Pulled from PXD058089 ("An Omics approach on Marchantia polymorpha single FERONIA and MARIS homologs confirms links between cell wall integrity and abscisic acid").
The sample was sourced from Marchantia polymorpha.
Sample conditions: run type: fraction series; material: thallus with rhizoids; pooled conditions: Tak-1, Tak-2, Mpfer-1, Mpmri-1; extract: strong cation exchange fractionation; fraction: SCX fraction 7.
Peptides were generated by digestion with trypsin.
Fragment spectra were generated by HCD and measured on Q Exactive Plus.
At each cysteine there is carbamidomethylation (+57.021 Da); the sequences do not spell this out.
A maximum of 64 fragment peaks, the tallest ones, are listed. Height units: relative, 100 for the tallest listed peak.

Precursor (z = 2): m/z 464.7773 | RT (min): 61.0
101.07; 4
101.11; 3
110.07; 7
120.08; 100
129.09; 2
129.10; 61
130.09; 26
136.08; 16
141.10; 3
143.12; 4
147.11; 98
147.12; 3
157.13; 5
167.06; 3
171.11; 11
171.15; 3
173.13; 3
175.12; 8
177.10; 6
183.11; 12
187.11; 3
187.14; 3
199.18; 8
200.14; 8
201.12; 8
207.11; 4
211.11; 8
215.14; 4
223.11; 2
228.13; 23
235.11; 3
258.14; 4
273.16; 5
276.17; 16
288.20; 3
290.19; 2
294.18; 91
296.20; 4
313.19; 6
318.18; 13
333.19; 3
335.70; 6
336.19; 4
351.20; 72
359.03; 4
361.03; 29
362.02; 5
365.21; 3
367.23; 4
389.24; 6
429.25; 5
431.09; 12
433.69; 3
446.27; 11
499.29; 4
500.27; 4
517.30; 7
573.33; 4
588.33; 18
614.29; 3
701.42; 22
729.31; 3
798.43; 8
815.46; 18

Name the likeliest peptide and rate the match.
LNLAQLEK (confidence 99%)

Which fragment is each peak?
147.11 = y1, 389.24 = y3, 517.30 = y4, 588.33 = y5, 701.42 = y6, 815.46 = y7, 228.13 = b2, 129.10 = y1-H2O, 130.09 = y1-NH3, 258.14 = y2-H2O, 499.29 = y4-H2O, 500.27 = y4-NH3, 798.43 = y7-NH3, 211.11 = b2-NH3, 200.14 = a2, 313.19 = int LAQ, 101.07 = immonium Q, 101.11 = immonium K

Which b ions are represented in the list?
b2.

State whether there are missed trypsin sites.
Count: 0.